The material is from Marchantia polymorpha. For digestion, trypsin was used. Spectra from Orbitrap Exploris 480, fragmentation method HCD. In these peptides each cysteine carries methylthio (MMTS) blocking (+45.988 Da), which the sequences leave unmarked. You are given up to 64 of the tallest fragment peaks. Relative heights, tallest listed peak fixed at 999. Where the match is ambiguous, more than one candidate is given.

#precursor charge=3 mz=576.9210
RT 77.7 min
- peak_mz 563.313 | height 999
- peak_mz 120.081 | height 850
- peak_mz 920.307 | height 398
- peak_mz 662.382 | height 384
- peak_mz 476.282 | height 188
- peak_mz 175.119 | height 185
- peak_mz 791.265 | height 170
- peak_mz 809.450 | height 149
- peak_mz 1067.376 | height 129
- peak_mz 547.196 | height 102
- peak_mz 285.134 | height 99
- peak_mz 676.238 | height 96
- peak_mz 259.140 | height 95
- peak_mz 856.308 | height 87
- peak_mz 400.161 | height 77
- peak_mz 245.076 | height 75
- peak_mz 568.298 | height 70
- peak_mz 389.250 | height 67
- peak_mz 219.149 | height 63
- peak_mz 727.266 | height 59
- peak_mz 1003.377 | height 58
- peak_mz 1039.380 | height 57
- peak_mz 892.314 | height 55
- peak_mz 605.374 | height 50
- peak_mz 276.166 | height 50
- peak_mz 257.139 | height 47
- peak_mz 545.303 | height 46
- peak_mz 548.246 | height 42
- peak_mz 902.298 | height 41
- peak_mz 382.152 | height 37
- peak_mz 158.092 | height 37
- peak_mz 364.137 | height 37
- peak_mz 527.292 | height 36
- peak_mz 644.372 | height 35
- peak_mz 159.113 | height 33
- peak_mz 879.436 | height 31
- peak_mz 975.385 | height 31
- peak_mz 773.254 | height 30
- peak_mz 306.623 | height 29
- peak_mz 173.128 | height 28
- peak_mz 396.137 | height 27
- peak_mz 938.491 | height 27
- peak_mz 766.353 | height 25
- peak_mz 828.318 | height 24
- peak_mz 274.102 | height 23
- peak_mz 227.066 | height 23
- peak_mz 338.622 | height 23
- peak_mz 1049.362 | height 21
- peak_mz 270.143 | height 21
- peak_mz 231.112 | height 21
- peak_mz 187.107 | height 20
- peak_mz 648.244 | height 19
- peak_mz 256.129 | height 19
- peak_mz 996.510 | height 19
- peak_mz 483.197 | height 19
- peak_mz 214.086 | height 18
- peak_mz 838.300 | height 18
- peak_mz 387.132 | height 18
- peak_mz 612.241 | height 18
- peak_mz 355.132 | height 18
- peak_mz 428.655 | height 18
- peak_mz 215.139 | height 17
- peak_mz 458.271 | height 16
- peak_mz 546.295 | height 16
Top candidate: HFDM(+15.99)EDEFVSSITR
Posterior probability: 99%
PTMs: oxidation on M4 | Elemental formula: C74H109N19O27S | Intensity explained: 89% | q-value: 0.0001
Peak assignments: 175.12 [y1] | 276.17 [y2] | 389.25 [y3] | 476.28 [y4] | 563.31 [y5] | 662.38 [y6] | 809.45 [y7] | 938.49 [y8] | 285.13 [b2] | 400.16 [b3] | 547.20 [b4] | 274.10 [b4²⁺] | 676.24 [b5] | 338.62 [b5²⁺] | 791.27 [b6] | 396.14 [b6²⁺] | 920.31 [b7] | 1067.38 [b8] | 158.09 [y1-NH3] | 259.14 [y2-NH3] | 458.27 [y4-H2O] | 545.30 [y5-H2O] | 644.37 [y6-H2O] | 382.15 [b3-H2O] | 483.20 [b4-CH4SO] | 612.24 [b5-CH4SO] | 727.27 [b6-CH4SO] | 773.25 [b6-H2O] | 387.13 [b6-H2O²⁺] | 856.31 [b7-CH4SO] | 902.30 [b7-H2O] | 1003.38 [b8-CH4SO] | 1049.36 [b8-H2O] | 257.14 [a2] | 648.24 [a5] | 892.31 [a7] | 1039.38 [a8] | 159.11 [int VS-CO] | 187.11 [int VS] | 215.14 [int IT] | 227.07 [int ED-H2O] | 245.08 [int ED] | 120.08 [Imm-F]